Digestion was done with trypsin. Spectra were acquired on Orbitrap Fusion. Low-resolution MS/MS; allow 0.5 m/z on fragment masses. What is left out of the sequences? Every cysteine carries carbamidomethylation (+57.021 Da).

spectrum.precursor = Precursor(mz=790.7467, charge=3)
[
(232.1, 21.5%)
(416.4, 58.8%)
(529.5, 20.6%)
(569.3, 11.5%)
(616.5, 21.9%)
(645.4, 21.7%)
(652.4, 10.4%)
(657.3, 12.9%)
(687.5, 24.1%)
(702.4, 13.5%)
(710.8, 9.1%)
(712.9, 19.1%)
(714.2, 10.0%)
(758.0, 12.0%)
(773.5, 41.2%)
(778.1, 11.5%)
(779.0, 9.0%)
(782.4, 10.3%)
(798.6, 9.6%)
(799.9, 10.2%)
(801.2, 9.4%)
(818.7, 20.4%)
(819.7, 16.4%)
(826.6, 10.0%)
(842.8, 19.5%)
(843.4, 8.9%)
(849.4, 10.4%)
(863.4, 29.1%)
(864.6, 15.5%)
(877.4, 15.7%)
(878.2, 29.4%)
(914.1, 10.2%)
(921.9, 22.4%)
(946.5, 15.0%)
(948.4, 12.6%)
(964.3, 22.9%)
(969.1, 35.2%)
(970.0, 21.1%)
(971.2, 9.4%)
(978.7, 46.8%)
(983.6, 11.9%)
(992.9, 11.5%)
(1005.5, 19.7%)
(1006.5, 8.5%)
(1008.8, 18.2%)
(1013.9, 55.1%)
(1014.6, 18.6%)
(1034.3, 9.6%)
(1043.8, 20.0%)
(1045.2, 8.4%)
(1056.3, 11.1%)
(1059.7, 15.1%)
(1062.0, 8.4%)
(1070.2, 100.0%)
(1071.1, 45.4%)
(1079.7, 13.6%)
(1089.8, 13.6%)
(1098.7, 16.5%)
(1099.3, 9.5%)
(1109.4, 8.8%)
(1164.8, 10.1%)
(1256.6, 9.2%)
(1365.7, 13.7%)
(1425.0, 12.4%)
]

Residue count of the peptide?
Residues: 23.

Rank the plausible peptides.
NVACSIGAPEAQLIQMASLALGR 99%

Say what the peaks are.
{"y2": 232.1, "y4": 416.4, "y5": 529.5, "y6": 616.5, "b6": 645.4, "y7": 687.5, "b7": 702.4, "b14^2": 712.9, "b8": 773.5, "y15^2": 799.9, "y8": 818.7, "b16^2": 842.8, "b17^2": 878.2, "b19-18^2": 969.1, "b20^2": 1013.9, "y20^2": 1043.8, "y10": 1059.7, "b21^2": 1070.2, "b22-18^2": 1089.8, "b22^2": 1098.7}

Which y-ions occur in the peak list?
y2, y4, y5, y6, y7, y8, y10, y15 and y20.

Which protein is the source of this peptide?
Proline betaine:corrinoid methyltransferase (mtpB, P0DX09), residues 290 to 312.

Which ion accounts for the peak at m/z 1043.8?
mz=1043.8; ion=y20^2; description=the last 20 residues (CSIGAPEAQLIQMASLALGR), charge 2+